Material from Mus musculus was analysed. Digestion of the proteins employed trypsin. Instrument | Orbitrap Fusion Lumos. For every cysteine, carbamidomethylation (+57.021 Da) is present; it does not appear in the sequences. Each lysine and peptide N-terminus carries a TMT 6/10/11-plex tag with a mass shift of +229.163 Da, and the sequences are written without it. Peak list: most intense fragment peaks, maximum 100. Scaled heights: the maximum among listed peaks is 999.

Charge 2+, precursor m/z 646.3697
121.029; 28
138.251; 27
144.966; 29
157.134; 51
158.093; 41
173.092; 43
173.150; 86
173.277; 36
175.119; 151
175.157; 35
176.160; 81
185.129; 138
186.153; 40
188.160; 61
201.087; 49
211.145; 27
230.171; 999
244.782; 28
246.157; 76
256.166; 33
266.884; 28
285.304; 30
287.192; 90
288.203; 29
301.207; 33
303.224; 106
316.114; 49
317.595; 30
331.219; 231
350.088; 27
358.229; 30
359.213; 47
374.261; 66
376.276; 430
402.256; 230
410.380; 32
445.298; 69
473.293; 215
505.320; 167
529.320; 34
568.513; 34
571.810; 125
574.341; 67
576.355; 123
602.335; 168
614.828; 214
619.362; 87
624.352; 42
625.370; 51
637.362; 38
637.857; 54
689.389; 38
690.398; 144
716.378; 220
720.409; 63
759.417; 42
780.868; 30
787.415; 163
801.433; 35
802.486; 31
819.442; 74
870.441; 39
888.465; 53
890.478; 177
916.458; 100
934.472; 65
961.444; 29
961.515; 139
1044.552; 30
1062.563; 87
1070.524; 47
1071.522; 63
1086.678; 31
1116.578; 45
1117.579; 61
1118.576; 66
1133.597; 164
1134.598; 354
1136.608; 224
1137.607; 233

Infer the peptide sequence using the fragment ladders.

Precursor m/z 646.3697 at 2+ works out to 1290.725 Da neutral mass.

The y series goes from the C-terminus, and its starting value is water plus a proton (19.018):
y1 376.276: +357.258 = K(+229.16)
y2 505.320: +129.044 = E
y3 576.355: +71.035 = A
y4 690.398: +114.043 = N
y5 819.442: +129.044 = E
y6 890.478: +71.036 = A
y7 961.515: +71.037 = A
Step from the last y ion to MH+: 330.22 = T with the terminal +229.16

Starting from a proton (1.007), the b series reads from the N-terminus:
b1 331.219: +330.212 = T with the terminal +229.16
b2 402.256: +71.037 = A
b3 473.293: +71.037 = A
b4 602.335: +129.042 = E
b5 716.378: +114.043 = N
b6 787.415: +71.037 = A
b7 916.458: +129.043 = E
Delta (MH+ - H2O - last b): 357.26 = K(+229.16)

Record: peptide TAAENAEK, matched; mass 1290.719 Da, calculated.

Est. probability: 99%
What each peak is: {"whole tag": 230.171, "a1": 303.224, "b1": 331.219, "a2": 374.261, "y1": 376.276, "b2": 402.256, "a3": 445.298, "b3": 473.293, "y2": 505.320, "a4": 574.341, "y3": 576.355, "b4": 602.335, "p-H2O^2+": 637.362, "p-NH3^2+": 637.857, "y4": 690.398, "b5": 716.378, "a6": 759.417, "b6": 787.415, "y5-H2O": 801.433, "y5": 819.442, "a7": 888.465, "y6": 890.478, "b7": 916.458, "y7": 961.515}